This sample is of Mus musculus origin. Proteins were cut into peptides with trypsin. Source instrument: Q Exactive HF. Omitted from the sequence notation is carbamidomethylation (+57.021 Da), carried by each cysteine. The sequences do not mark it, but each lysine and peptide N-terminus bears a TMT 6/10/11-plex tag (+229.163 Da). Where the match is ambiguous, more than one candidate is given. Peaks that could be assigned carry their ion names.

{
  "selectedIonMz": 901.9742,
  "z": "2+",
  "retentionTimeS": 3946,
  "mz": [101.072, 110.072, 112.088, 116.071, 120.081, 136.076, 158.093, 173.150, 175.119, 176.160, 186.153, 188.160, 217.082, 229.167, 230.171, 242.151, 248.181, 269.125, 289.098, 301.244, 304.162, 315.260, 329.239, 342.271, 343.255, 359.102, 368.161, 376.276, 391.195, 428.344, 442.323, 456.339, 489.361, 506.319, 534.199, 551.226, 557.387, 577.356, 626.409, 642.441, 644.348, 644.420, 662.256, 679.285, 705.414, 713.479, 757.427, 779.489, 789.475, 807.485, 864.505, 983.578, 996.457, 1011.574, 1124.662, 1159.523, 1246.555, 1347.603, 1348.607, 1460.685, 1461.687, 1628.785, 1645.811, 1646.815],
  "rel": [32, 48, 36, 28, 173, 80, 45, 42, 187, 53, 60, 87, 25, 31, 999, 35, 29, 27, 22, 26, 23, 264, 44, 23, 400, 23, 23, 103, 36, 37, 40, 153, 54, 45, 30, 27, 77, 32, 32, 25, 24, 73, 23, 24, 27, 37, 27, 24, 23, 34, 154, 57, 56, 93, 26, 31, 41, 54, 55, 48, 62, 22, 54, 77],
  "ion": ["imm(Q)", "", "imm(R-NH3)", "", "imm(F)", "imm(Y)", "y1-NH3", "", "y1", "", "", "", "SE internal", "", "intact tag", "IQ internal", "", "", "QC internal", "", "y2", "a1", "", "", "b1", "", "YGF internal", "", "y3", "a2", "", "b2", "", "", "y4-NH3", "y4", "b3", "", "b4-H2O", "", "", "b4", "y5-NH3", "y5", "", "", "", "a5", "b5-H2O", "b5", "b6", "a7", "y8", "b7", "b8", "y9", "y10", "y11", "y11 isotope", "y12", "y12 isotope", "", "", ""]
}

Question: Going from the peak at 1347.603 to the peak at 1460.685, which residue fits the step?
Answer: It works out to 113.082, which fits leucine or isoleucine (L/I) (residue mass 113.084).

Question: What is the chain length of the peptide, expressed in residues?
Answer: Length: 13 residues.

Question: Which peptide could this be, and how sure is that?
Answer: LLTSYGFIQCSER (99%)

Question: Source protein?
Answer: Cold shock domain-containing protein E1 (Csde1, Q91W50), residues 33 to 45.

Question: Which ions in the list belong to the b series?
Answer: b1, b2, b3, b4, b5, b6, b7 and b8.